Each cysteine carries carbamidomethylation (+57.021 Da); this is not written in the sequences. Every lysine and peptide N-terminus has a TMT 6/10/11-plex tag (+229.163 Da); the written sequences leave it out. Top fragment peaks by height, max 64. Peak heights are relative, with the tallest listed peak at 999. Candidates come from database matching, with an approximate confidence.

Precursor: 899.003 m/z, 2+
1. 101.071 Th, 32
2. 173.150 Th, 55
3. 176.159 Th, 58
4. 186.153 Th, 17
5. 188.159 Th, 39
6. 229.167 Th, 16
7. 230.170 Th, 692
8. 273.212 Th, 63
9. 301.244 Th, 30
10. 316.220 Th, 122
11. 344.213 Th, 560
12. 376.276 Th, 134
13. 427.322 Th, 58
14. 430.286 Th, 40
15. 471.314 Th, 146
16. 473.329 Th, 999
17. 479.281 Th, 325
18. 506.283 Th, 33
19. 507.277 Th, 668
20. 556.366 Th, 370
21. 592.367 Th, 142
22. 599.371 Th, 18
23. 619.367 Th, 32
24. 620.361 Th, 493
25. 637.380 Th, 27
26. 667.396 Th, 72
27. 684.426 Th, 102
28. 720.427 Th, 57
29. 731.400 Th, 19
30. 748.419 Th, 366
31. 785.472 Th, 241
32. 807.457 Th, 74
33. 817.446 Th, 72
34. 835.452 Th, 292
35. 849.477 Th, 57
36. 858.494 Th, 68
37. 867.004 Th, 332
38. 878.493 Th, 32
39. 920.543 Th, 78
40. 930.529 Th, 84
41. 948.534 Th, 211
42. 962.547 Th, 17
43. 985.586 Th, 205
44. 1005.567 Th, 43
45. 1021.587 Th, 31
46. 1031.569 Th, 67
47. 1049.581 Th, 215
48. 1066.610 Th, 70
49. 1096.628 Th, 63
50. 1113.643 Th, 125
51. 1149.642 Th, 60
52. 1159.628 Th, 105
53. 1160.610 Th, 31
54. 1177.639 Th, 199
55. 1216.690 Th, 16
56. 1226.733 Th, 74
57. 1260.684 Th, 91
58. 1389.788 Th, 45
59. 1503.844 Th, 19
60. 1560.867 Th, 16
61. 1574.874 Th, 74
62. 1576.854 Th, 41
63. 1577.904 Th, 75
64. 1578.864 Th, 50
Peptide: NYIQSLTQM[Oxidation]PK
Certainty: high, 99%
Mods: oxidation on M9; Matched intensity: 86%; Backbone bonds with an ion: 10 of 10; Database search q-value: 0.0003; Protein: Mitogen-activated protein kinase 14 (MAPK14, Q16539); Location: 257-267; Order taken from the database: none
Peaks accounted for:
101.071 → Imm-Q
230.170 → intact tag
316.220 → a1
344.213 → b1
376.276 → y1
473.329 → y2
479.281 → a2
507.277 → b2
556.366 → y3-CH4SO
592.367 → a3
620.361 → b3
684.426 → y4-CH4SO
720.427 → a4
731.400 → b4-NH3
748.419 → b4
785.472 → y5-CH4SO
807.457 → a5
817.446 → b5-H2O
835.452 → b5
849.477 → y5
867.004 → prec-CH4SO²⁺
920.543 → a6
930.529 → b6-H2O
948.534 → b6
962.547 → y6
985.586 → y7-CH4SO
1021.587 → a7
1031.569 → b7-H2O
1049.581 → b7
1113.643 → y8-CH4SO
1149.642 → a8
1159.628 → b8-H2O
1160.610 → b8-NH3
1177.639 → b8
1226.733 → y9-CH4SO
1260.684 → b9-CH4SO
1389.788 → y10-CH4SO

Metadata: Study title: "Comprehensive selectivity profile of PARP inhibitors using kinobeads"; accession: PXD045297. The sample comes from Homo sapiens. Experimental condition: material: lysate mix of HEK293, K-562, HepG2 cells and placenta; method: kinobeads pull-down, TMT labelled. The digesting enzyme was trypsin.